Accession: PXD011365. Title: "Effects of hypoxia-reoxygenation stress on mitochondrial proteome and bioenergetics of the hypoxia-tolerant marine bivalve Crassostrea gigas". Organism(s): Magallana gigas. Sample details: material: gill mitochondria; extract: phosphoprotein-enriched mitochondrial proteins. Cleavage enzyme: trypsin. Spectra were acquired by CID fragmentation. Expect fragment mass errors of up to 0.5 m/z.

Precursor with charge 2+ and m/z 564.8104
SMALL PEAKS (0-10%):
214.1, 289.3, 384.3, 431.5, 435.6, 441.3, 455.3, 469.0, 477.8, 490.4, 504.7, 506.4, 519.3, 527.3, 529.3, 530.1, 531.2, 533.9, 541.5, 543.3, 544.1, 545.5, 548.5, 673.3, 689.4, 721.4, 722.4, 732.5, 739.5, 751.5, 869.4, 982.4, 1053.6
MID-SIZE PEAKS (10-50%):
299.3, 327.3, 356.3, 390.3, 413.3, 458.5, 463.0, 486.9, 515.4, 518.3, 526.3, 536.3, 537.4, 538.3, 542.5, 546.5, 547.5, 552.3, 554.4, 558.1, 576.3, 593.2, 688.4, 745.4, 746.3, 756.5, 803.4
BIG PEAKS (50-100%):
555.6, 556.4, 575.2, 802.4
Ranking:
* VGGLGGLGQTNR, probability 0.99
Mods: none | Chemical formula: C46H81N17O16 | Calculated monoisotopic mass: 1127.6047 Da | Intensity explained: 69% | Precursor neutral mass: 1127.606 Da | Residues whose order the peaks leave open: N11-R12
Peak assignments:
- y8, 802.4
- y5, 575.2
- precursor-H2O 2+, 555.6
- b7, 554.4
- y7, 745.4
- y8 isotope, 803.4
- y10 2+, 486.9
- y11 2+, 515.4
- a4, 299.3
- b7-H2O, 536.3
- y5 isotope, 576.3
- a7, 526.3
- y6, 688.4
- y3, 390.3
- y4, 518.3
- b4, 327.3
- y7 isotope, 746.3
- b8-H2O, 593.2
- a5, 356.3
- b7-H2O isotope, 537.4
- y9 2+, 458.5
- a6, 413.3
- b9, 739.5
- b9-H2O, 721.4
- b5, 384.3
- b3, 214.1
- y6 isotope, 689.4
- y4 isotope, 519.3
- y2, 289.3
- b6, 441.3